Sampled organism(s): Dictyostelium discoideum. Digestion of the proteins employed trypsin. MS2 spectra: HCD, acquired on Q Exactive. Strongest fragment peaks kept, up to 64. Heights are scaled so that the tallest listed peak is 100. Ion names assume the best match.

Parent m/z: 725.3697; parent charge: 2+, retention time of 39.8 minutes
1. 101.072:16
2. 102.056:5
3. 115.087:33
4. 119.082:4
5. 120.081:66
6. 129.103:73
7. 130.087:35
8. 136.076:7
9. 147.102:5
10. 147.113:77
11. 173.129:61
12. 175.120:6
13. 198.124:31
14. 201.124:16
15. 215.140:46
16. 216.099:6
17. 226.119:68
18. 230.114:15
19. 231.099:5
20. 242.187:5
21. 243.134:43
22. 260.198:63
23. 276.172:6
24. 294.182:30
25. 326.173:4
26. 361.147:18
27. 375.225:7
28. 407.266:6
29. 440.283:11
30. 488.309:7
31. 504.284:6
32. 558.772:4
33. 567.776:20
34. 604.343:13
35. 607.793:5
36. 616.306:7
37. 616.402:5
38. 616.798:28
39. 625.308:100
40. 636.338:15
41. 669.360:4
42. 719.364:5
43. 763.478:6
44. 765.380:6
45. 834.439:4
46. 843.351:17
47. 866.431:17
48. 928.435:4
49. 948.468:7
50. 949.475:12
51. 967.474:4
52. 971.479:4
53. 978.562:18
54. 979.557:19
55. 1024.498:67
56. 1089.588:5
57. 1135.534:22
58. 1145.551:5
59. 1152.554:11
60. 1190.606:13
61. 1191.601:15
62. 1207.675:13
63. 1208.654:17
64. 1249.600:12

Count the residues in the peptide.
Length: 13 residues.

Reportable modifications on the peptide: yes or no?
None.

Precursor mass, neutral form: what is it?
Evaluating 2 × (m/z − 1.00728) gives 1448.725 Da.

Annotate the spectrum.
147.113 (y1+ +K), 294.182 (y2+ +F), 407.266 (y3+ +L), 636.338 (y5+ +ND), 765.380 (y6+ +E), 866.431 (y7+ +T), 967.474 (y8+ +T), 1024.498 (y9+ +G), 1152.554 (y10+ +Q), 1249.600 (y11+ +P), 625.308 (y11++), 201.124 (b2+ +SI), 928.435 (b9+), 129.103 (y1-H2O+), 130.087 (y1-NH3+), 276.172 (y2-H2O+), 504.284 (y4-H2O+), 1135.534 (y10-NH3+), 567.776 (y10-H2O++), 616.306 (y11-H2O++), 616.798 (y11-NH3++), 173.129 (a2+), 198.124 (PQ-CO internal), 226.119 (PQ internal), 231.099 (TE internal), 101.072 (imm Q), 102.056 (imm E), 120.081 (imm F)

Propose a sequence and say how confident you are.
SIPQGTTENDLFK [near certain, 99%]
Probably co-isolated: LETQSQFKLDIK [z=2] - 243.134 (b2+), 260.198 (y2+), 375.225 (y3+), 488.309 (y4+), 616.402 (y5+), 763.478 (y6+), 978.562 (y8+), 1190.606 (b10+), 1207.675 (y10+)